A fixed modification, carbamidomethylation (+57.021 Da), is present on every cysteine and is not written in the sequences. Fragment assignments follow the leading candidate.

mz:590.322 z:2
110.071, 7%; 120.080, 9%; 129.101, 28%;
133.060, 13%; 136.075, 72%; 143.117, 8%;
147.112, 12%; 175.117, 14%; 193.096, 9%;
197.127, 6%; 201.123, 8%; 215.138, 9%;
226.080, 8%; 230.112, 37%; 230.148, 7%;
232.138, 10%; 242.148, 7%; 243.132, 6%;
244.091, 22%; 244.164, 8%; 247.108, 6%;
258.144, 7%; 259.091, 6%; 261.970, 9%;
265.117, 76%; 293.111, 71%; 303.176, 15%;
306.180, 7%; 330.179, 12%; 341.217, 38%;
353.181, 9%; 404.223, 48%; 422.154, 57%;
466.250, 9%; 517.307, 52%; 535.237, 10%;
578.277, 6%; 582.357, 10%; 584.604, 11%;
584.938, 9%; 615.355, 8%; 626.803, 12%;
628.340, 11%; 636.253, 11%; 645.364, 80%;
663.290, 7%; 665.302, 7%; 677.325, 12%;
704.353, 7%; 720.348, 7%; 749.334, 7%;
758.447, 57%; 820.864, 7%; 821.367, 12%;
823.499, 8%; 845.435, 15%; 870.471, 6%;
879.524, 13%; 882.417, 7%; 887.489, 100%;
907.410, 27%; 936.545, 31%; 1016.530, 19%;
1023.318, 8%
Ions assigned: y1 +K 147.11, y2 +P 244.16, y3 +P 341.22, y5 +LQ 582.36, y8 +PTV 879.52, y9 +G 936.55, b2 +DQ 244.09, y1-H2O 129.10, b2-H2O 226.08
Sequence: DQGPTVLQPPK, probability 90%
Chemical formula: C52H86N14O17; Bond coverage: 6 of 10; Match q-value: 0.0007; Protein: Microtubule-associated protein 6 (MAP6, Q96JE9); Observed mass: 1178.629 Da
Probable co-eluting peptide: YEELQITAGR (2+, m/z 590.30): y1 175.12, y2 232.14, b2 293.11, y3 303.18, y4 404.22, b3 422.15, y5 517.31, b4 535.24, y6 645.36, b5 663.29, y7 758.45, y8 887.49, y9 1016.53

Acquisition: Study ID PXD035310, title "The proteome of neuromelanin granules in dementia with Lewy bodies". Organism(s): Homo sapiens. The protease here was trypsin. Acquisition: HCD on Orbitrap Fusion Lumos.